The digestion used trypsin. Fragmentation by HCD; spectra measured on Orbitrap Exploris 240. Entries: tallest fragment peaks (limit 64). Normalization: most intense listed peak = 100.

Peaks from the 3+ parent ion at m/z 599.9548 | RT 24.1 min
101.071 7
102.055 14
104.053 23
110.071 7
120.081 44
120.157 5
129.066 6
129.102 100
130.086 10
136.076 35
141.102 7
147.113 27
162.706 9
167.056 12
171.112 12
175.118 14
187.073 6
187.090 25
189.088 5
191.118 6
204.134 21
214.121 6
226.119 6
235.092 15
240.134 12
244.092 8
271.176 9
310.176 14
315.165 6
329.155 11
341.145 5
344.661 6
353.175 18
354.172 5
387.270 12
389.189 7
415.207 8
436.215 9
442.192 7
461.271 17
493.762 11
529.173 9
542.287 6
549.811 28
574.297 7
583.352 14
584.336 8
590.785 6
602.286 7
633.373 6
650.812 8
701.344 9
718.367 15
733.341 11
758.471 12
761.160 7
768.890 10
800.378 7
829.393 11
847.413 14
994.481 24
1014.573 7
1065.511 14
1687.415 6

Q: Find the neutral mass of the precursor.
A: By the relation M = (m/z − 1.00728) × 3, M is 1796.843 Da.

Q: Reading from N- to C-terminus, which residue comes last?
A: Lysine (K)

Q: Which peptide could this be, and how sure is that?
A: MMKENVAFEQEKEGK, 0.99

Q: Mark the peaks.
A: 101.071 = imm(Q); 102.055 = imm(E); 104.053 = imm(M); 120.081 = imm(F); 129.102 = y1-H2O+; 130.086 = y1-NH3+; 147.113 = y1+; 187.090 = b3-H2O++; 204.134 = y2+; 235.092 = a2+; 315.165 = y3-H2O+; 415.207 = y7-H2O++; 461.271 = y4+; 701.344 = y6-NH3+; 718.367 = y6+; 733.341 = b6+; 829.393 = y7-H2O+; 847.413 = y7+; 994.481 = y8+; 1065.511 = y9+

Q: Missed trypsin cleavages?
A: 2: after K3 and K12.

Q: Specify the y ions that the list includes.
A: y1, y2, y4, y6, y7, y8 and y9.

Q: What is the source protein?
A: Serine beta-lactamase-like protein LACTB, mitochondrial (LACTB, P83111), residues 241 to 255.

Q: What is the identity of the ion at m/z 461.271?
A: The peak at m/z 461.271 comes from y4+, that is, the last 4 residues (KEGK), charge 1+.